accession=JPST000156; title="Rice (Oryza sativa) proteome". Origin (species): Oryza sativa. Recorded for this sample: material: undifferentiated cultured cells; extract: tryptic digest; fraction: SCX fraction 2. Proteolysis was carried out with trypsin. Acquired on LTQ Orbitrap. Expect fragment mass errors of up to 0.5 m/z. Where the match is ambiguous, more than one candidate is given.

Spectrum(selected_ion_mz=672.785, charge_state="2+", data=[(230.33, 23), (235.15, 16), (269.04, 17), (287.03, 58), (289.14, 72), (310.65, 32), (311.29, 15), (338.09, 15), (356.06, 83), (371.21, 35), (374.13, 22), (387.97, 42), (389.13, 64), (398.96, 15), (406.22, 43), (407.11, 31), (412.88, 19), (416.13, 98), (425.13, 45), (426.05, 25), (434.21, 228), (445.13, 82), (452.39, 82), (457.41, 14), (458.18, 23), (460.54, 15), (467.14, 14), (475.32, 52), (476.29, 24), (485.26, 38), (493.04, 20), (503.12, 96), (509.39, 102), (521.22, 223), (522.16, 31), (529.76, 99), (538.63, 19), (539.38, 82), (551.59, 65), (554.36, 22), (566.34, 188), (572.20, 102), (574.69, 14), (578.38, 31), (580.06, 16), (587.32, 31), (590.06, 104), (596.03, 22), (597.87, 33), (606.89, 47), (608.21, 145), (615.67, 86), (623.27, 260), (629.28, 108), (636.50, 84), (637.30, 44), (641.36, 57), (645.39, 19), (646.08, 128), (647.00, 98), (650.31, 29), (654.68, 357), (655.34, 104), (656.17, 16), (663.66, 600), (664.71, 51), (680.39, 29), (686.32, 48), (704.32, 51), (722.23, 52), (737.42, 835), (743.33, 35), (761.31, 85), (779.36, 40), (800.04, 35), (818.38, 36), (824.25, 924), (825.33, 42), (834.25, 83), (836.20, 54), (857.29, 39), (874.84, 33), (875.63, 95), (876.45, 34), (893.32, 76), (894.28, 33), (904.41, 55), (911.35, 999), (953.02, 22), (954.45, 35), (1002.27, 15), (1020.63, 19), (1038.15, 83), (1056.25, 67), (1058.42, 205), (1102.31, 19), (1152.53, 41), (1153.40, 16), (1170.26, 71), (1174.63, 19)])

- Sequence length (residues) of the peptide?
  The peptide is 15 residues long.

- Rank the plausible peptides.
  GGGDFSSGGGGGYNR
Match confidence: secure
Close rivals: none

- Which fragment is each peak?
  269.04 b4-18, 287.03 b4, 289.14 y2, 406.22 a5, 416.13 b5-18, 434.21 b5, 452.39 y3, 503.12 b6-18, 509.39 y4, 521.22 b6, 522.16 b6 iso1, 529.76 y11^2+, 566.34 y5, 587.32 y12^2+, 608.21 b7, 615.67 y13^2+, 623.27 y6, 663.66 precursor-18^2+, 680.39 y7, 704.32 b9-18, 722.23 b9, 737.42 y8, 761.31 b10-18, 779.36 b10, 818.38 b11-18, 824.25 y9, 825.33 y9 iso1, 893.32 b12, 911.35 y10, 1058.42 y11, 1152.53 b14-18

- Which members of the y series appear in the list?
  y2, y3, y4, y5, y6, y7, y8, y9, y10, y11, y12 and y13.

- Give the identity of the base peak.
  Peak m/z 911.35 -> y10: the last 10 residues (SSGGGGGYNR), charge 1+.

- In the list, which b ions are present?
  b4, b5, b6, b7, b9, b10 and b12.

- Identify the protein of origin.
  RRM domain-containing protein (OsJ_00494, B9ET09), residues 155 to 169.